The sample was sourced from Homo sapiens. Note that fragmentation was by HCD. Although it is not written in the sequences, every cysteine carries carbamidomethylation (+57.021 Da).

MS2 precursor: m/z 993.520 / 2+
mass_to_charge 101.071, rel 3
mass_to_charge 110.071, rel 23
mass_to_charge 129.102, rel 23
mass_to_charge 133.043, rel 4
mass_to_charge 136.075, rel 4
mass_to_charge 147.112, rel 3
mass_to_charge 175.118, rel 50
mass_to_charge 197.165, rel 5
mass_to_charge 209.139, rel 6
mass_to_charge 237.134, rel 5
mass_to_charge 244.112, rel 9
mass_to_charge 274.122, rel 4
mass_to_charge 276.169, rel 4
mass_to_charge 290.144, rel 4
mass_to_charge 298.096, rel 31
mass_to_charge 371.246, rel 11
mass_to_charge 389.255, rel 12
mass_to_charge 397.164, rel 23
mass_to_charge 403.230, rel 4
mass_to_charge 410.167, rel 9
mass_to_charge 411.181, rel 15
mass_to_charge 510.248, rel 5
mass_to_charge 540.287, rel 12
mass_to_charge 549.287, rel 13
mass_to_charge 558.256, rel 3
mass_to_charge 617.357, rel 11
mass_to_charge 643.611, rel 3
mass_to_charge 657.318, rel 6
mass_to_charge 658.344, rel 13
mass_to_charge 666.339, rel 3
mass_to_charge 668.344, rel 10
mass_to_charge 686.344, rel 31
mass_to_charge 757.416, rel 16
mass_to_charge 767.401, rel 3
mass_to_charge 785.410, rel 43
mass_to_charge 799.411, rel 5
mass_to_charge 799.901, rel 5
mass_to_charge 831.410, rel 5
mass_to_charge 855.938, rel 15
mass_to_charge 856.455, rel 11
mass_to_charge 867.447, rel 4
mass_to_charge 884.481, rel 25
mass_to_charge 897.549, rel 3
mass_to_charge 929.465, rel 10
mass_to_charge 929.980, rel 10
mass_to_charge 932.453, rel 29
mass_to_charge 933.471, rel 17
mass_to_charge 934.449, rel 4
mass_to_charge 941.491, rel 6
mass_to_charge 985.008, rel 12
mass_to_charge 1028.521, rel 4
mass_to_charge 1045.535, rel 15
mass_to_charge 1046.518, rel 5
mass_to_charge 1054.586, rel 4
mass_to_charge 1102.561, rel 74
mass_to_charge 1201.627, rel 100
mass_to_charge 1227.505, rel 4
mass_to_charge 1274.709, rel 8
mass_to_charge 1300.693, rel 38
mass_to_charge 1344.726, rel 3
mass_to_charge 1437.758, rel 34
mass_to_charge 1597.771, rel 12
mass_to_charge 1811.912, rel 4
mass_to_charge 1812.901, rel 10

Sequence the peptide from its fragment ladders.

The precursor m/z of 993.520 at charge 2+ translates to a neutral mass of 1985.025 Da.

The y-ion series, read from the C-terminus, with a start of 19.018 (water plus a proton):
y1 175.118: +156.100 = R
y2 290.144: +115.026 = D
y3 403.230: +113.086 = L/I
y4 540.287: +137.057 = H
y5 668.344: +128.057 = Q
y6 831.410: +163.066 = Y
y7 932.453: +101.043 = T
y8 1045.535: +113.082 = L/I
y9 1102.561: +57.026 = G
y10 1201.627: +99.066 = V
y11 1300.693: +99.066 = V
y12 1437.758: +137.065 = H
y13 1597.771: +160.013 = C(+57.02)
Last y ion to whole peptide (MH+): 388.26 = a gap of unknown composition

b series, N-terminal end first, starting from the mass of a proton (1.007):
b2 276.169: +275.162 = a gap (could be F + K, in either order)
b3 389.255: +113.086 = L/I
b4 549.287: +160.032 = C(+57.02)
b5 686.344: +137.057 = H
b6 785.410: +99.066 = V
b7 884.481: +99.071 = V
b8 941.491: +57.010 = G
b9 1054.586: +113.095 = L/I
b? 1811.912: +757.326 = a gap of unknown composition
From the final b ion to the full peptide (MH+, water subtracted): 156.11 = R

These singly charged ions give only part of the sequence: [275.162]LCHVVGLTYQHLDR. Mass does not tell L from I, so L stands for either.

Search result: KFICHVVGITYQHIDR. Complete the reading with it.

275.162: KF, 275.163 by calculation
Total: 1985.031 Da calculated, 1985.025 Da from the precursor.

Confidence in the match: very strong
Peak labels: y1 = 175.118, y2 = 290.144, y3 = 403.230, y4 = 540.287, y5 = 668.344, y6 = 831.410, y7 = 932.453, y8 = 1045.535, y9 = 1102.561, y10 = 1201.627, y11 = 1300.693, y12 = 1437.758, y13 = 1597.771, y13(2+) = 799.411, y14(2+) = 855.938, y15(2+) = 929.465, b2 = 276.169, b3 = 389.255, b4 = 549.287, b5 = 686.344, b6 = 785.410, b7 = 884.481, b8 = 941.491, b9 = 1054.586, b15 = 1811.912, y8-NH3 = 1028.521, b3-H2O = 371.246, b6-H2O = 767.401, b7-NH3 = 867.447, a5 = 658.344, a6 = 757.416, precursor-NH3(2+) = 985.008, internal HV-CO = 209.139, internal HV = 237.134, internal IC = 274.122, internal CH = 298.096, internal CHV = 397.164, internal ICH = 411.181, internal ICHV = 510.248, immonium Q = 101.071, immonium H = 110.071, immonium C(cam) = 133.043, immonium Y = 136.075